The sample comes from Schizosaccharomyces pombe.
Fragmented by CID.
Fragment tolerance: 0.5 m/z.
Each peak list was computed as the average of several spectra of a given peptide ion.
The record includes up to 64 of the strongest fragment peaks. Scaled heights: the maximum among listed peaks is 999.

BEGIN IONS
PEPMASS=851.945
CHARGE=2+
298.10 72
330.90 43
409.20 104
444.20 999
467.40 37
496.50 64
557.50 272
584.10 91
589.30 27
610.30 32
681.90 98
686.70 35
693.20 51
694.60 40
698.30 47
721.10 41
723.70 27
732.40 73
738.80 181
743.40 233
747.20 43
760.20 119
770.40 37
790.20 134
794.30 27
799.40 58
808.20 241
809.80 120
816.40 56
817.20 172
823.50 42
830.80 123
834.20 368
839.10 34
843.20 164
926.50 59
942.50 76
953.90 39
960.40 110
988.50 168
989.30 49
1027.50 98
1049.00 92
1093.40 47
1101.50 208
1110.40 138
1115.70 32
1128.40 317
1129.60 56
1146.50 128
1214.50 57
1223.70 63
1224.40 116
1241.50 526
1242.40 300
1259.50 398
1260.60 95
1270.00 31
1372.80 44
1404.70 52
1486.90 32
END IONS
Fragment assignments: y4 = 444.20 | y7 = 743.40 | y9 = 988.50 | y10 = 1101.50 | y11 = 1214.50 | y13 = 1372.80 | b9 = 960.40 | b11 = 1146.50 | b12 = 1259.50 | y15-H2O++ = 799.40 | b6-H2O = 584.10 | b7-NH3 = 698.30 | b9-H2O = 942.50 | b12-H2O = 1241.50 | p-H2O++ = 843.20 | b12-H2O iso1 = 1242.40 | b12 iso1 = 1260.60
Proposed sequence: SWGASIINMSVIPEAK [very high]
Modifications: none
Formula: C76H123N19O23S
Monoisotopic mass: 1701.8760 Da
Source protein: S-methyl-5'-thioadenosine phosphorylase (SPAC16C9.02c, Q09816)
Taxon: Schizosaccharomyces pombe